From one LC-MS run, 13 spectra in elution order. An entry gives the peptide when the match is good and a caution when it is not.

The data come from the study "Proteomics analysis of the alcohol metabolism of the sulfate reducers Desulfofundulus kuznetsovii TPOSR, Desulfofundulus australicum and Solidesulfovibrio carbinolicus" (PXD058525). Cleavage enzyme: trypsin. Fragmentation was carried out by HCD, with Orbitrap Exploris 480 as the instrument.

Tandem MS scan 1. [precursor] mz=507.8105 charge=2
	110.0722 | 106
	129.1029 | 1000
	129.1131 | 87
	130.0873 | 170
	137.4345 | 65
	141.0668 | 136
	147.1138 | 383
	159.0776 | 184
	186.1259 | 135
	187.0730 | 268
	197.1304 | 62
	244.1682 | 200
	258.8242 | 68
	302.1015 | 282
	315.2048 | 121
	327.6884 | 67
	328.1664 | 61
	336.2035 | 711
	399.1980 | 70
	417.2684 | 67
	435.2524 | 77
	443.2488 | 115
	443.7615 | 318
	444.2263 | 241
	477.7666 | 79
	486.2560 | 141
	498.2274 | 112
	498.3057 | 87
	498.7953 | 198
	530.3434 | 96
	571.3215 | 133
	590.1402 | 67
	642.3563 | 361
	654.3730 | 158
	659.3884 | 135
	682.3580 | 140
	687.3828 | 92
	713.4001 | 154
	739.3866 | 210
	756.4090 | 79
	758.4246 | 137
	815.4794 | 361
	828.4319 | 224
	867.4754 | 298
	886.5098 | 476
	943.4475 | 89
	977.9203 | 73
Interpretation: KAGVEINRK 0.90
Theoretical neutral mass: 1013.5982 Da
Explained intensity: 39%
Peak annotations:
	110.0722 | 106 <unassigned>
	129.1029 | 1000 <y1-H2O>
	129.1131 | 87 <imm. R>
	130.0873 | 170 <y1-NH3>
	137.4345 | 65 <unassigned>
	141.0668 | 136 <unassigned>
	147.1138 | 383 <y1>
	159.0776 | 184 <unassigned>
	186.1259 | 135 <unassigned>
	187.0730 | 268 <unassigned>
	197.1304 | 62 <unassigned>
	244.1682 | 200 <unassigned>
	258.8242 | 68 <unassigned>
	302.1015 | 282 <unassigned>
	315.2048 | 121 <unassigned>
	327.6884 | 67 <unassigned>
	328.1664 | 61 <unassigned>
	336.2035 | 711 <unassigned>
	399.1980 | 70 <unassigned>
	417.2684 | 67 <unassigned>
	435.2524 | 77 <y8-NH3++>
	443.2488 | 115 <unassigned>
	443.7615 | 318 <y8++>
	444.2263 | 241 <unassigned>
	477.7666 | 79 <unassigned>
	486.2560 | 141 <unassigned>
	498.2274 | 112 <unassigned>
	498.3057 | 87 <unassigned>
	498.7953 | 198 <unassigned>
	530.3434 | 96 <y4>
	571.3215 | 133 <unassigned>
	590.1402 | 67 <unassigned>
	642.3563 | 361 <y5-NH3>
	654.3730 | 158 <unassigned>
	659.3884 | 135 <y5>
	682.3580 | 140 <unassigned>
	687.3828 | 92 <unassigned>
	713.4001 | 154 <unassigned>
	739.3866 | 210 <unassigned>
	756.4090 | 79 <unassigned>
	758.4246 | 137 <unassigned>
	815.4794 | 361 <y7>
	828.4319 | 224 <unassigned>
	867.4754 | 298 <unassigned>
	886.5098 | 476 <y8>
	943.4475 | 89 <unassigned>
	977.9203 | 73 <unassigned>
Looks chimeric with: ADDAAQQAPK, charge 2, m/z 507.75; its peaks: b2 = 187.0730, y2 = 244.1682, b3 = 302.1015, y3 = 315.2048, y5 = 571.3215, y7 = 713.4001, y8 = 828.4319, y9 = 943.4475

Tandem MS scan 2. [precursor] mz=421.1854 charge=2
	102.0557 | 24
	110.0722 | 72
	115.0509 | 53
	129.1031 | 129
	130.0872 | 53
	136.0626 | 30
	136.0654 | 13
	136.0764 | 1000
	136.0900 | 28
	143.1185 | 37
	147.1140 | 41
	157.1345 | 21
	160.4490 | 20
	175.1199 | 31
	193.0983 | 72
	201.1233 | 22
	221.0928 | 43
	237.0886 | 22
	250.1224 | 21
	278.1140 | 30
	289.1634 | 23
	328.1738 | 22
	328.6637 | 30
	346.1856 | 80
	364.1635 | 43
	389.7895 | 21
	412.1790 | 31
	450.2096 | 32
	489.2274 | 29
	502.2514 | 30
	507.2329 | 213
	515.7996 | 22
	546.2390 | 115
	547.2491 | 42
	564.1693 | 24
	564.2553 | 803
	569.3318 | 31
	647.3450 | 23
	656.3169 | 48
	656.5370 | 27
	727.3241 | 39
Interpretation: no peptide assigned

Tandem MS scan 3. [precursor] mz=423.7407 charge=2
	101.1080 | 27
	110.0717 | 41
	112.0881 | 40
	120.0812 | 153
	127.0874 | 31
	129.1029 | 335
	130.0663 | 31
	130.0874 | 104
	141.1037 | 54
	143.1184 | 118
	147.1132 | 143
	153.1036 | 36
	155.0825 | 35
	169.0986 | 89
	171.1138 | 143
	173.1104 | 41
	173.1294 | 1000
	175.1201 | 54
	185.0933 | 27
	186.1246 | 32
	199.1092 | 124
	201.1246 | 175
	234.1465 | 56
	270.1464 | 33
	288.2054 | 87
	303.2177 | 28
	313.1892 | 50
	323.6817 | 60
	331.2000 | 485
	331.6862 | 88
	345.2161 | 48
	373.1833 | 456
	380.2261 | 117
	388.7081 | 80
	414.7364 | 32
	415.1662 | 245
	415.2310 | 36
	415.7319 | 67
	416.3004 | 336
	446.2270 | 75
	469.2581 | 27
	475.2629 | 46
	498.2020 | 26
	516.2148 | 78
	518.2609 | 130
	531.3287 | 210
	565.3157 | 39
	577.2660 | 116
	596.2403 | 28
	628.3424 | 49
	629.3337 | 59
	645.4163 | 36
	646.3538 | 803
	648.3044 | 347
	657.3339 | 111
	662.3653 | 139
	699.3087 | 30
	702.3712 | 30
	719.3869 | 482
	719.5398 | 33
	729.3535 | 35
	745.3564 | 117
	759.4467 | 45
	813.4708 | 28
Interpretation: SLDDIRK 0.95
Theoretical neutral mass: 845.4607 Da
Explained intensity: 44%
Protein match: Chemotaxis protein MotB (C3Y92_13475, A0A4P6HS56)
Location: 188-194
Peak annotations:
	101.1080 | 27 <imm. K>
	110.0717 | 41 <unassigned>
	112.0881 | 40 <imm. R-NH3>
	120.0812 | 153 <unassigned>
	127.0874 | 31 <unassigned>
	129.1029 | 335 <y1-H2O>
	130.0663 | 31 <unassigned>
	130.0874 | 104 <y1-NH3>
	141.1037 | 54 <unassigned>
	143.1184 | 118 <unassigned>
	147.1132 | 143 <y1>
	153.1036 | 36 <unassigned>
	155.0825 | 35 <unassigned>
	169.0986 | 89 <unassigned>
	171.1138 | 143 <unassigned>
	173.1104 | 41 <unassigned>
	173.1294 | 1000 <a2>
	175.1201 | 54 <unassigned>
	185.0933 | 27 <unassigned>
	186.1246 | 32 <unassigned>
	199.1092 | 124 <unassigned>
	201.1246 | 175 <b2>
	234.1465 | 56 <unassigned>
	270.1464 | 33 <unassigned>
	288.2054 | 87 <unassigned>
	303.2177 | 28 <y2>
	313.1892 | 50 <unassigned>
	323.6817 | 60 <y5++>
	331.2000 | 485 <unassigned>
	331.6862 | 88 <unassigned>
	345.2161 | 48 <unassigned>
	373.1833 | 456 <unassigned>
	380.2261 | 117 <y6++>
	388.7081 | 80 <unassigned>
	414.7364 | 32 <parent-H2O++>
	415.1662 | 245 <unassigned>
	415.2310 | 36 <parent-NH3++>
	415.7319 | 67 <unassigned>
	416.3004 | 336 <y3>
	446.2270 | 75 <unassigned>
	469.2581 | 27 <unassigned>
	475.2629 | 46 <unassigned>
	498.2020 | 26 <unassigned>
	516.2148 | 78 <unassigned>
	518.2609 | 130 <unassigned>
	531.3287 | 210 <y4>
	565.3157 | 39 <unassigned>
	577.2660 | 116 <unassigned>
	596.2403 | 28 <unassigned>
	628.3424 | 49 <y5-H2O>
	629.3337 | 59 <y5-NH3>
	645.4163 | 36 <unassigned>
	646.3538 | 803 <y5>
	648.3044 | 347 <unassigned>
	657.3339 | 111 <unassigned>
	662.3653 | 139 <unassigned>
	699.3087 | 30 <unassigned>
	702.3712 | 30 <unassigned>
	719.3869 | 482 <unassigned>
	719.5398 | 33 <unassigned>
	729.3535 | 35 <unassigned>
	745.3564 | 117 <unassigned>
	759.4467 | 45 <y6>
	813.4708 | 28 <unassigned>

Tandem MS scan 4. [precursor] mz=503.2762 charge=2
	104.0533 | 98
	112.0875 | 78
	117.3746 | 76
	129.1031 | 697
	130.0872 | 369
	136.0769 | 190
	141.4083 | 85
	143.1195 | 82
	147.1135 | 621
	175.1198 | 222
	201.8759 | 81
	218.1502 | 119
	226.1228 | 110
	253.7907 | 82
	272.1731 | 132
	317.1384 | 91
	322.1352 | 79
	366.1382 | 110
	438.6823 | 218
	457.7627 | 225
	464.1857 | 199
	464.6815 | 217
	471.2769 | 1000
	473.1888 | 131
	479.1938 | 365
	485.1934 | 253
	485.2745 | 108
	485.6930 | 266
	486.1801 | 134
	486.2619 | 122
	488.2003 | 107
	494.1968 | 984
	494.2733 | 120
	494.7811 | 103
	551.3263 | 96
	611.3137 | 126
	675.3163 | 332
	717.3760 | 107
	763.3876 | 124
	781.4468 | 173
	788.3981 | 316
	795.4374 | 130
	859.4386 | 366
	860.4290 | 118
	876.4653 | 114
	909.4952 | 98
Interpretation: unassigned

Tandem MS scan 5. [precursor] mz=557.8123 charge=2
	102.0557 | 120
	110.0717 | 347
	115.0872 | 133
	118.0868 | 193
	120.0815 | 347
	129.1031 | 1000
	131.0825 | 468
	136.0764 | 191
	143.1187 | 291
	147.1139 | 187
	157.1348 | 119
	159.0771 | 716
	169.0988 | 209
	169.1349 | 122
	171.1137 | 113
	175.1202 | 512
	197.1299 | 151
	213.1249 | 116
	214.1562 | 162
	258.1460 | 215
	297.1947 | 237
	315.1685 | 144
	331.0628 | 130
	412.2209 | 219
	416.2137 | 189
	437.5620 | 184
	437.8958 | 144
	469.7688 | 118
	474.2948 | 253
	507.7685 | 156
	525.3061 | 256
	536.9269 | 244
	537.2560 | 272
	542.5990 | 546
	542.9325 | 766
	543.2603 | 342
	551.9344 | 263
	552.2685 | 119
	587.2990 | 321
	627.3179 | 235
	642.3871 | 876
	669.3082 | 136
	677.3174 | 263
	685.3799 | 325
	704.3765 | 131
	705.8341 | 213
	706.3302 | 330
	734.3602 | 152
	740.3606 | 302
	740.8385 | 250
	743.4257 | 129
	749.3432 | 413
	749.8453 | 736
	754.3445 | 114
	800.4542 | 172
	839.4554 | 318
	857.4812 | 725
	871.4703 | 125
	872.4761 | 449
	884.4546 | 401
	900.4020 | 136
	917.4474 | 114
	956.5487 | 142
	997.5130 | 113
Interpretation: unassigned

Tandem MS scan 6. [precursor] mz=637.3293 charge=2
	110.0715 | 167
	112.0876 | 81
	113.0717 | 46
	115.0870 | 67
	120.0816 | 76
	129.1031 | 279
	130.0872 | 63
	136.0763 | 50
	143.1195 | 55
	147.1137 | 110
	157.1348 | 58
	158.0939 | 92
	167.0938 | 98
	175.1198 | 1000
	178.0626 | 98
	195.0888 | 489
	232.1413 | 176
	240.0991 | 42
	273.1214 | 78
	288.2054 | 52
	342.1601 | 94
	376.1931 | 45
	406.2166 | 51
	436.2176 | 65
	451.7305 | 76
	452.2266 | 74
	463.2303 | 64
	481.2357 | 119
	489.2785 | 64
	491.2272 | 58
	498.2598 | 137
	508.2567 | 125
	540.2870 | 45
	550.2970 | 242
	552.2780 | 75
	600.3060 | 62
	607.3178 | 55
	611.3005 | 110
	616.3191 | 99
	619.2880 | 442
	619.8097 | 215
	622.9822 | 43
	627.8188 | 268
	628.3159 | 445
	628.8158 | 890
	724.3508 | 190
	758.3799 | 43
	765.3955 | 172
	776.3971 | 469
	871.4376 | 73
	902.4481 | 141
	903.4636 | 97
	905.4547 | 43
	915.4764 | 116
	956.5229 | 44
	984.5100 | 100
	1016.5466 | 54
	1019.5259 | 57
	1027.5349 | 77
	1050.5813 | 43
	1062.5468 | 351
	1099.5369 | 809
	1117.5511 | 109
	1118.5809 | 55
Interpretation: no reliable match

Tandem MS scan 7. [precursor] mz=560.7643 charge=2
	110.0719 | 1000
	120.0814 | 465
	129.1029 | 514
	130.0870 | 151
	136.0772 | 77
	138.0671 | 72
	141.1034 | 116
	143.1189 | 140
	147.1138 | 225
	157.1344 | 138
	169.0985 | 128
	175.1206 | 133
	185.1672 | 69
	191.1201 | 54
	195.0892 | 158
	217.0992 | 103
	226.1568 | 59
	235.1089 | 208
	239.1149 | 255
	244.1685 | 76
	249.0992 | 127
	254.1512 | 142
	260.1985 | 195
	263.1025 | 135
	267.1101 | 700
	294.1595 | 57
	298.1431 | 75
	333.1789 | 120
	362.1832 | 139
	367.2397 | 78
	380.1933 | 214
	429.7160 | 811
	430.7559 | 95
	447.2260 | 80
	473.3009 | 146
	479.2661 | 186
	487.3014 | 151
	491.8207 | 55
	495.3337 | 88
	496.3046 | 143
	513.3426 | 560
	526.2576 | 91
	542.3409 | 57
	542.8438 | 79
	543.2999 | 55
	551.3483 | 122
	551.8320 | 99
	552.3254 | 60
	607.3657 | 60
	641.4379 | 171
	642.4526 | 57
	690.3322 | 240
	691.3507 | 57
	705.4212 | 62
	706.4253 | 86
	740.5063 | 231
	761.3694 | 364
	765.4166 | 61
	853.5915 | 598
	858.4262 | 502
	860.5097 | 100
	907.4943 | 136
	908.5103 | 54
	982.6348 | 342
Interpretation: FDPAELDGEK 0.90
Theoretical neutral mass: 1119.5084 Da
Explained intensity: 32%
Protein match: Peptidase M16 (C3Y92_12385, A0A4P6HLB9)
Location: 135-144
Peak annotations:
	110.0719 | 1000 <unassigned>
	120.0814 | 465 <imm. F>
	129.1029 | 514 <y1-H2O>
	130.0870 | 151 <y1-NH3>
	136.0772 | 77 <unassigned>
	138.0671 | 72 <unassigned>
	141.1034 | 116 <unassigned>
	143.1189 | 140 <unassigned>
	147.1138 | 225 <y1>
	157.1344 | 138 <unassigned>
	169.0985 | 128 <unassigned>
	175.1206 | 133 <unassigned>
	185.1672 | 69 <unassigned>
	191.1201 | 54 <unassigned>
	195.0892 | 158 <unassigned>
	217.0992 | 103 <unassigned>
	226.1568 | 59 <unassigned>
	235.1089 | 208 <a2>
	239.1149 | 255 <unassigned>
	244.1685 | 76 <unassigned>
	249.0992 | 127 <unassigned>
	254.1512 | 142 <unassigned>
	260.1985 | 195 <unassigned>
	263.1025 | 135 <b2>
	267.1101 | 700 <unassigned>
	294.1595 | 57 <unassigned>
	298.1431 | 75 <int. PAE>
	333.1789 | 120 <y3>
	362.1832 | 139 <unassigned>
	367.2397 | 78 <unassigned>
	380.1933 | 214 <unassigned>
	429.7160 | 811 <y8++>
	430.7559 | 95 <unassigned>
	447.2260 | 80 <unassigned>
	473.3009 | 146 <unassigned>
	479.2661 | 186 <unassigned>
	487.3014 | 151 <unassigned>
	491.8207 | 55 <unassigned>
	495.3337 | 88 <unassigned>
	496.3046 | 143 <unassigned>
	513.3426 | 560 <unassigned>
	526.2576 | 91 <int. PAELD>
	542.3409 | 57 <unassigned>
	542.8438 | 79 <unassigned>
	543.2999 | 55 <unassigned>
	551.3483 | 122 <unassigned>
	551.8320 | 99 <unassigned>
	552.3254 | 60 <unassigned>
	607.3657 | 60 <unassigned>
	641.4379 | 171 <unassigned>
	642.4526 | 57 <unassigned>
	690.3322 | 240 <y6>
	691.3507 | 57 <unassigned>
	705.4212 | 62 <unassigned>
	706.4253 | 86 <unassigned>
	740.5063 | 231 <unassigned>
	761.3694 | 364 <y7>
	765.4166 | 61 <unassigned>
	853.5915 | 598 <unassigned>
	858.4262 | 502 <y8>
	860.5097 | 100 <unassigned>
	907.4943 | 136 <unassigned>
	908.5103 | 54 <unassigned>
	982.6348 | 342 <unassigned>

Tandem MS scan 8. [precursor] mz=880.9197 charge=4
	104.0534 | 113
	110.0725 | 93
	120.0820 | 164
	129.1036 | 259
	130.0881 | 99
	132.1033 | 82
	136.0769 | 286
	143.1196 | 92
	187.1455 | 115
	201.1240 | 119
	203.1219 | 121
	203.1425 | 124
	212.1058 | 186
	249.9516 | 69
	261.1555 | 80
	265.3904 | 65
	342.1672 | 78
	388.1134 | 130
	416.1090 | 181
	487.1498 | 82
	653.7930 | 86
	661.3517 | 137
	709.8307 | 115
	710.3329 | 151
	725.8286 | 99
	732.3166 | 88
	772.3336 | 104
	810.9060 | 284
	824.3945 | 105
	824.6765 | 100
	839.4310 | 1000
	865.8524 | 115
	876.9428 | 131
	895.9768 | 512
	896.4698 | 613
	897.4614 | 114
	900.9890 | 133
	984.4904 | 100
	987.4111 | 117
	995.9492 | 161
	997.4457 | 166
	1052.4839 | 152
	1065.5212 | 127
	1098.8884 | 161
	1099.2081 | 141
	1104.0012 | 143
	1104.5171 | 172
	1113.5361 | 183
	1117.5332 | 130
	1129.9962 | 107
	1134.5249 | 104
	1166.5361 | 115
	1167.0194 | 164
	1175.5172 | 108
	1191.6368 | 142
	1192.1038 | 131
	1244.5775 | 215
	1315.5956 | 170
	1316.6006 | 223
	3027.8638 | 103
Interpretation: unidentified

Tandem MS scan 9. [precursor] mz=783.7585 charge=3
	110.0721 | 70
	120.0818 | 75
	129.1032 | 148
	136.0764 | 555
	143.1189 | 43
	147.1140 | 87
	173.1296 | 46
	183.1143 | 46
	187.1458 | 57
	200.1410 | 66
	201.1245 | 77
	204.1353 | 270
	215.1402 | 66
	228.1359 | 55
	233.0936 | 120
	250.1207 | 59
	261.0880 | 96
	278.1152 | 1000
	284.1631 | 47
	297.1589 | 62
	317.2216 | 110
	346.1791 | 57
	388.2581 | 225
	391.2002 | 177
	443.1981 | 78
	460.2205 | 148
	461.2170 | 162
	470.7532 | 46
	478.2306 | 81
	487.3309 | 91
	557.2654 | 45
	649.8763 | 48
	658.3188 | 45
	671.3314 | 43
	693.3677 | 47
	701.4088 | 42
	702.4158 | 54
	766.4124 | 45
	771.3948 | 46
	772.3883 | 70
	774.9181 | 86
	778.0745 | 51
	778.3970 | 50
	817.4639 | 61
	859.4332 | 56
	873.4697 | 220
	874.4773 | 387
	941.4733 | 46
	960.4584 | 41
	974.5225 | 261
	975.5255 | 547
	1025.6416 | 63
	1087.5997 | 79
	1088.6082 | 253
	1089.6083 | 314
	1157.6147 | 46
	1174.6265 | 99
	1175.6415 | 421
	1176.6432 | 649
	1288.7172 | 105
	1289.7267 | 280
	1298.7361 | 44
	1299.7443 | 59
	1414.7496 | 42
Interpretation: no confident match
Several fragments fit a peptide of similar m/z: YNLSLTGDDVVALGK, charge 2, m/z 782.92; its peaks: y1 = 147.1140, y2 = 204.1353, b2 = 278.1152, y4 = 388.2581, b3 = 391.2002, b4 = 478.2306, y9 = 873.4697, y11 = 1087.5997, y12 = 1174.6265

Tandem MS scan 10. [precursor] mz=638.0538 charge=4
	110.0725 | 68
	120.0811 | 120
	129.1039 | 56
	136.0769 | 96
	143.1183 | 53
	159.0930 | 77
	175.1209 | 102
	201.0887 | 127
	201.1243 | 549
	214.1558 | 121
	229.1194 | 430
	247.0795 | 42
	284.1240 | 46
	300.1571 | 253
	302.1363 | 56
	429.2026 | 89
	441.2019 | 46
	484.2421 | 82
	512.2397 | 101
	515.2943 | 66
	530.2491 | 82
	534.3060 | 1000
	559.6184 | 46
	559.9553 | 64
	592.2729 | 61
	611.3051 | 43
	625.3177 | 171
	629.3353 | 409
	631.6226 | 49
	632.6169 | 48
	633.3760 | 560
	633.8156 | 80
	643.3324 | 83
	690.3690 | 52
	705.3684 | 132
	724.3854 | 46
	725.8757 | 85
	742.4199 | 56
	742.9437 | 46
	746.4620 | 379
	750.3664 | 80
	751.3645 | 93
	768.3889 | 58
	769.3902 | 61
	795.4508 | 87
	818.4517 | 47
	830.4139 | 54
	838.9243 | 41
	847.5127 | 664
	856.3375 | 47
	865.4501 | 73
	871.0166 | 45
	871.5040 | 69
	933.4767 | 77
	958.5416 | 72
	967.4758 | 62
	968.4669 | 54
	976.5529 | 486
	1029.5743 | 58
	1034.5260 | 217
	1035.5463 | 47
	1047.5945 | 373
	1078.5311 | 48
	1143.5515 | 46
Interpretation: WDAHFDTPEALEAVHEELHFR 0.80
Peak annotations:
	110.0725 | 68 <imm. H>
	120.0811 | 120 <imm. F>
	129.1039 | 56 <unassigned>
	136.0769 | 96 <unassigned>
	143.1183 | 53 <unassigned>
	159.0930 | 77 <imm. W>
	175.1209 | 102 <y1>
	201.0887 | 127 <unassigned>
	201.1243 | 549 <unassigned>
	214.1558 | 121 <unassigned>
	229.1194 | 430 <unassigned>
	247.0795 | 42 <unassigned>
	284.1240 | 46 <unassigned>
	300.1571 | 253 <unassigned>
	302.1363 | 56 <unassigned>
	429.2026 | 89 <unassigned>
	441.2019 | 46 <unassigned>
	484.2421 | 82 <y7++>
	512.2397 | 101 <unassigned>
	515.2943 | 66 <unassigned>
	530.2491 | 82 <unassigned>
	534.3060 | 1000 <unassigned>
	559.6184 | 46 <y14+++>
	559.9553 | 64 <y14+++ M+1>
	592.2729 | 61 <unassigned>
	611.3051 | 43 <unassigned>
	625.3177 | 171 <unassigned>
	629.3353 | 409 <unassigned>
	631.6226 | 49 <unassigned>
	632.6169 | 48 <unassigned>
	633.3760 | 560 <unassigned>
	633.8156 | 80 <y10++>
	643.3324 | 83 <unassigned>
	690.3690 | 52 <unassigned>
	705.3684 | 132 <unassigned>
	724.3854 | 46 <unassigned>
	725.8757 | 85 <y12++>
	742.4199 | 56 <unassigned>
	742.9437 | 46 <unassigned>
	746.4620 | 379 <unassigned>
	750.3664 | 80 <unassigned>
	751.3645 | 93 <unassigned>
	768.3889 | 58 <unassigned>
	769.3902 | 61 <unassigned>
	795.4508 | 87 <unassigned>
	818.4517 | 47 <unassigned>
	830.4139 | 54 <y6>
	838.9243 | 41 <y14++>
	847.5127 | 664 <unassigned>
	856.3375 | 47 <unassigned>
	865.4501 | 73 <unassigned>
	871.0166 | 45 <unassigned>
	871.5040 | 69 <unassigned>
	933.4767 | 77 <unassigned>
	958.5416 | 72 <unassigned>
	967.4758 | 62 <y7>
	968.4669 | 54 <unassigned>
	976.5529 | 486 <unassigned>
	1029.5743 | 58 <unassigned>
	1034.5260 | 217 <unassigned>
	1035.5463 | 47 <unassigned>
	1047.5945 | 373 <unassigned>
	1078.5311 | 48 <unassigned>
	1143.5515 | 46 <unassigned>
Looks chimeric with: DLAETLVPYVR, charge 2, m/z 638.36; its peaks: b2 = 229.1194, b3 = 300.1571, b5 = 530.2491, y4 = 534.3060, y5 = 633.3760, b6 = 643.3324, y6 = 746.4620, y8 = 976.5529

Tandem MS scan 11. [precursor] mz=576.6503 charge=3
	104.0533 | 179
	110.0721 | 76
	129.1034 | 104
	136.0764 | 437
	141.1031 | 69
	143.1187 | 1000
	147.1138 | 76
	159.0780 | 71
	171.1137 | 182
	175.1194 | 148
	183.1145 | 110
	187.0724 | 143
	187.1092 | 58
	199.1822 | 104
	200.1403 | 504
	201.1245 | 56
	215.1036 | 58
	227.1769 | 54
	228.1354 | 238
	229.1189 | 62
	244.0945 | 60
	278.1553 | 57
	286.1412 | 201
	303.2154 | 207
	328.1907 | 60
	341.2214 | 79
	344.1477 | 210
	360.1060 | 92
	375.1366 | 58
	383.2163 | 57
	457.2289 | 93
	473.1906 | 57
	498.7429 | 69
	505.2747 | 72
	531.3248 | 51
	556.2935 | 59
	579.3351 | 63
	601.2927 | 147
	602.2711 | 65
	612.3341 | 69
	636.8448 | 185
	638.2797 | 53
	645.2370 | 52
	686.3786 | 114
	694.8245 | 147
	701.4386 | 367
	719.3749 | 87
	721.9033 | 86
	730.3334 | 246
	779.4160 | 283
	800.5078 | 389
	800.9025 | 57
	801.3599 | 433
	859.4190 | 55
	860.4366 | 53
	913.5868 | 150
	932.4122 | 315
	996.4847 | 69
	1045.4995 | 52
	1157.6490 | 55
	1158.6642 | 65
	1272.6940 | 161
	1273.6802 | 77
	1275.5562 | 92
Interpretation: unidentified

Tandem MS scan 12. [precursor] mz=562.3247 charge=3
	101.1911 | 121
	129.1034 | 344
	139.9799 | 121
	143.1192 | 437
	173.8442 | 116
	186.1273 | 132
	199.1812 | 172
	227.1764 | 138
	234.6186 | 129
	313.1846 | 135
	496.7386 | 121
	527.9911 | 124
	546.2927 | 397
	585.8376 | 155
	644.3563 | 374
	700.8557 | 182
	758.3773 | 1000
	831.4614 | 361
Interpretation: LLVTDQAITAIADAAAK 0.60
Peak annotations:
	101.1911 | 121 <unassigned>
	129.1034 | 344 <y1-H2O>
	139.9799 | 121 <unassigned>
	143.1192 | 437 <unassigned>
	173.8442 | 116 <unassigned>
	186.1273 | 132 <unassigned>
	199.1812 | 172 <a2>
	227.1764 | 138 <b2>
	234.6186 | 129 <unassigned>
	313.1846 | 135 <int. QAI>
	496.7386 | 121 <unassigned>
	527.9911 | 124 <unassigned>
	546.2927 | 397 <y6>
	585.8376 | 155 <unassigned>
	644.3563 | 374 <unassigned>
	700.8557 | 182 <unassigned>
	758.3773 | 1000 <unassigned>
	831.4614 | 361 <y9>

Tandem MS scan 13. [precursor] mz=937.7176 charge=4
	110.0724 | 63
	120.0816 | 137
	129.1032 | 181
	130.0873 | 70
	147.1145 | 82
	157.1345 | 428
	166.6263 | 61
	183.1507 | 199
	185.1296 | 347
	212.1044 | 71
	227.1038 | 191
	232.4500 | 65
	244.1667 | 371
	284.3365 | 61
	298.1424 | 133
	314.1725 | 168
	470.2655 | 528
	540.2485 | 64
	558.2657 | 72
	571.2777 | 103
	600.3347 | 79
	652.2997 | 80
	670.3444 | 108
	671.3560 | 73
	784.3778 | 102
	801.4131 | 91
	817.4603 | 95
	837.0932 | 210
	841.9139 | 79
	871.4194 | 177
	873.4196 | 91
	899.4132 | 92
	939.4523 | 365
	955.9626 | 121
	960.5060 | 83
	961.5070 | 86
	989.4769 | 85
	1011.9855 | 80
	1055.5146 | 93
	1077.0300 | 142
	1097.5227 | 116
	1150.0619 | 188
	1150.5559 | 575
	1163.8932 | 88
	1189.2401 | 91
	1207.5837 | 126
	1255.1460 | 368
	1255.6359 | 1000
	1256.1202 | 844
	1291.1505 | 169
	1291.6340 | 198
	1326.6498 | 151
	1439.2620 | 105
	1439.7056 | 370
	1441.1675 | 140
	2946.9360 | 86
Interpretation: unknown